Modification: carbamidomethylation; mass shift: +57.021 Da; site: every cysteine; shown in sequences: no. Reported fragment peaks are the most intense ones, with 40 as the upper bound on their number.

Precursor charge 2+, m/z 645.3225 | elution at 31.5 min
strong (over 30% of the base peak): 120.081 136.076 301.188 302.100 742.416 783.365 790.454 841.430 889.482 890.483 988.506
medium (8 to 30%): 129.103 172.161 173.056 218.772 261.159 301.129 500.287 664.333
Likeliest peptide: DGEVFLEAQPGK [very strong, 99%]
Precursor mass error: +0.4 ppm
Backbone bonds with an ion: 6 of 11
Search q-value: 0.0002
Organism: Ferrimicrobium acidiphilum
Order taken from the database: D1-G2, L6-E7, A8-Q9, P10-K12
Fragment matches: 120.081 immonium F; 129.103 y1-H2O; 173.056 b2; 261.159 int FL; 301.188 y3; 302.100 b3; 500.287 y5; 742.416 y7; 889.482 y8; 890.483 y8 isotope

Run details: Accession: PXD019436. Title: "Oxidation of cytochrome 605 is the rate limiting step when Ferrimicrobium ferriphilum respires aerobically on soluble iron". The biological source of the sample is Ferrimicrobium acidiphilum DSM 19497. The digest was prepared with trypsin. MS instrument: Orbitrap Fusion | fragmentation: HCD.